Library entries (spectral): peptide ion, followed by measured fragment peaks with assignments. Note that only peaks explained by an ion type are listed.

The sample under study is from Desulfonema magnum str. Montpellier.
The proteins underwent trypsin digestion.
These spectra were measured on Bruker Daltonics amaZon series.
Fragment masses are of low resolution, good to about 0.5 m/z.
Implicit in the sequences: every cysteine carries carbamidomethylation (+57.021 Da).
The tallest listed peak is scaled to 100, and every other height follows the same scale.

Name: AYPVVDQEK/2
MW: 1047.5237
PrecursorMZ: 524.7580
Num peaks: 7
206.95 9 a2
234.95 6 b2
407.74 100 y7++
431.23 2 b4
519.24 4 y4
717.41 2 y6
814.44 18 y7
Reliability: 0.99